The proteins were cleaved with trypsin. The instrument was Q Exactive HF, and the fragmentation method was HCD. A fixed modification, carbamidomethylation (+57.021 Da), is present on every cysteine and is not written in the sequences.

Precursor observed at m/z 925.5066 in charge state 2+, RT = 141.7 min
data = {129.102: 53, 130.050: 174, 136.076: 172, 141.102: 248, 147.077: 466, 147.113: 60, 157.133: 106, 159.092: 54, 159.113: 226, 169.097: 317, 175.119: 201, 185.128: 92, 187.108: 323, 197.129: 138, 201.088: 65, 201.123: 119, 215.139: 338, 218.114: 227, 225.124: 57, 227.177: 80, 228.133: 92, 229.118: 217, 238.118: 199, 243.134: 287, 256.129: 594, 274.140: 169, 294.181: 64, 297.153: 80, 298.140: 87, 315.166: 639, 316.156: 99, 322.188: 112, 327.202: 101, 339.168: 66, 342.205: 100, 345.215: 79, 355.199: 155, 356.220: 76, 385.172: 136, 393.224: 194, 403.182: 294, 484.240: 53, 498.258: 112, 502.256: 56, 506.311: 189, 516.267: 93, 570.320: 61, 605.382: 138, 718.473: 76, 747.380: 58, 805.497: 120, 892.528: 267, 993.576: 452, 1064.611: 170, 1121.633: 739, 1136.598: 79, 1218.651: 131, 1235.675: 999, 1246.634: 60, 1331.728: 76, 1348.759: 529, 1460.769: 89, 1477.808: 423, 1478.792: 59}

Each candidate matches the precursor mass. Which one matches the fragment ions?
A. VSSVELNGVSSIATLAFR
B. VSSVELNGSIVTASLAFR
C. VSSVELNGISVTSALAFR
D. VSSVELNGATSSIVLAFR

Select D (VSSVELNGATSSIVLAFR). Matched b and y fragment ions: 12 for A, 12 for B, 12 for C and 16 for D.

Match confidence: very strong
Identified fragments: {"157.133": "int LA-CO", "159.113": "a2", "169.097": "b2-H2O", "175.119": "y1", "185.128": "int LA", "187.108": "b2", "201.123": "int SI", "215.139": "int EL-CO", "225.124": "int EL-H2O", "228.133": "int LN", "229.118": "int VE", "243.134": "int EL", "256.129": "b3-H2O", "274.140": "b3", "322.188": "y2", "342.205": "int VEL", "355.199": "b4-H2O", "393.224": "y3", "403.182": "int SSVE", "484.240": "b5-H2O", "502.256": "b5", "506.311": "y4", "605.382": "y5", "805.497": "y7", "892.528": "y8", "993.576": "y9", "1064.611": "y10", "1121.633": "y11", "1218.651": "y12-NH3", "1235.675": "y12", "1331.728": "y13-NH3", "1348.759": "y13", "1460.769": "y14-NH3", "1477.808": "y14"}